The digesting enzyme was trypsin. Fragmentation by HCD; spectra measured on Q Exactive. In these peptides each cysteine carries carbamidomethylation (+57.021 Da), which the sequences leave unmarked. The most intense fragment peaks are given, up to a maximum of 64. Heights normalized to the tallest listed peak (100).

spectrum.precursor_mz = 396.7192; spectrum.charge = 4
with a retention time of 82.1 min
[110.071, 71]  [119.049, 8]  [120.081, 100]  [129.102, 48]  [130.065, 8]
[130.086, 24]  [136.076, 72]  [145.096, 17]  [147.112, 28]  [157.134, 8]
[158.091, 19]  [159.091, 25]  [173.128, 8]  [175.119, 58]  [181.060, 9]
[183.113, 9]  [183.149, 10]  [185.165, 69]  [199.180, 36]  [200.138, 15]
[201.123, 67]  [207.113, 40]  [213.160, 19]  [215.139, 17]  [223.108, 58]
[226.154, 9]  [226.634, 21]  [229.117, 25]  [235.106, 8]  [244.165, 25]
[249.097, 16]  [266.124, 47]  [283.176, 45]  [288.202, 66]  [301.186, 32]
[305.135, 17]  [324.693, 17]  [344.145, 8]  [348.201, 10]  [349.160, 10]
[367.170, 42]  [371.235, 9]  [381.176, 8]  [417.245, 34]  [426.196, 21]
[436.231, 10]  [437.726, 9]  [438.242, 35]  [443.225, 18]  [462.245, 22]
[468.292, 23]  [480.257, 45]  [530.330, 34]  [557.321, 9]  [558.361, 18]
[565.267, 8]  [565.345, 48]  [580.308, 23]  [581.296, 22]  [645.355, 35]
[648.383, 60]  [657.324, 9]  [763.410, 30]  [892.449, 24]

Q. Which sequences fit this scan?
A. HQTIIVEDPIHGPK, 99%

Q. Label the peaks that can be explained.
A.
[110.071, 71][Imm-H]  [119.049, 8][unassigned]  [120.081, 100][unassigned]  [129.102, 48][y1-18]  [130.065, 8][unassigned]
[130.086, 24][y1-17]  [136.076, 72][unassigned]  [145.096, 17][unassigned]  [147.112, 28][y1]  [157.134, 8][unassigned]
[158.091, 19][unassigned]  [159.091, 25][unassigned]  [173.128, 8][unassigned]  [175.119, 58][unassigned]  [181.060, 9][unassigned]
[183.113, 9][unassigned]  [183.149, 10][unassigned]  [185.165, 69][unassigned]  [199.180, 36][unassigned]  [200.138, 15][unassigned]
[201.123, 67][unassigned]  [207.113, 40][unassigned]  [213.160, 19][unassigned]  [215.139, 17][unassigned]  [223.108, 58][unassigned]
[226.154, 9][y2-18]  [226.634, 21][unassigned]  [229.117, 25][unassigned]  [235.106, 8][unassigned]  [244.165, 25][y2]
[249.097, 16][b2-17]  [266.124, 47][b2]  [283.176, 45][y3-18]  [288.202, 66][unassigned]  [301.186, 32][y3]
[305.135, 17][unassigned]  [324.693, 17][y6^2]  [344.145, 8][internal-VED]  [348.201, 10][internal-PIH]  [349.160, 10][b3-18]
[367.170, 42][b3]  [371.235, 9][unassigned]  [381.176, 8][unassigned]  [417.245, 34][unassigned]  [426.196, 21][unassigned]
[436.231, 10][unassigned]  [437.726, 9][y8-18^2]  [438.242, 35][y4]  [443.225, 18][unassigned]  [462.245, 22][b4-18]
[468.292, 23][unassigned]  [480.257, 45][b4]  [530.330, 34][unassigned]  [557.321, 9][unassigned]  [558.361, 18][unassigned]
[565.267, 8][unassigned]  [565.345, 48][unassigned]  [580.308, 23][unassigned]  [581.296, 22][unassigned]  [645.355, 35][unassigned]
[648.383, 60][y6]  [657.324, 9][unassigned]  [763.410, 30][y7]  [892.449, 24][y8]

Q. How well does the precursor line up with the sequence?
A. m/z (calc) = 396.7190; error = +0.6 ppm.